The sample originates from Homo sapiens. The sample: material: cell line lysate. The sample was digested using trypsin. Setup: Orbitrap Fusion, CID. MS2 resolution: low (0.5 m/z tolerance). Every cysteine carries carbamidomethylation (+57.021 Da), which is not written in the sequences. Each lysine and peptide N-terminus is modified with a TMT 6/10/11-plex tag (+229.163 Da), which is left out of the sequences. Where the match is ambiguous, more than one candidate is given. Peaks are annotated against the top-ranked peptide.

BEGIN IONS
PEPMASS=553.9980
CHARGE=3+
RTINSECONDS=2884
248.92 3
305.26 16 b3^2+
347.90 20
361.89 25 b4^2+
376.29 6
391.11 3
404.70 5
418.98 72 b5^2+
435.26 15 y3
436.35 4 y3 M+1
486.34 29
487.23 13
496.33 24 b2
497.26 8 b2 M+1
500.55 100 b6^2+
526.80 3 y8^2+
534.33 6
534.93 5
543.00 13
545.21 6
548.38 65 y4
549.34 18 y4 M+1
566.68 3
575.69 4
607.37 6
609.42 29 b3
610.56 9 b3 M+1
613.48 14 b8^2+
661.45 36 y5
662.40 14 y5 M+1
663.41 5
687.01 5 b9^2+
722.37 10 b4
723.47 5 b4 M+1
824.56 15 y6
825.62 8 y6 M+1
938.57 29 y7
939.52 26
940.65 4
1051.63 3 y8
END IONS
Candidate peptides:
  EHLINYIIFLR (confidence 99%)
Chemical formula: C77[13C]4H127N18[15N]O18
Mass error: +0.6 ppm
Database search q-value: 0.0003
Source protein: Transmembrane protein 41B (TMEM41B, Q5BJD5)
Taxon: Homo sapiens
Measured neutral mass: 1658.972 Da
Residues the ladder does not order: E1-H2, L10-R11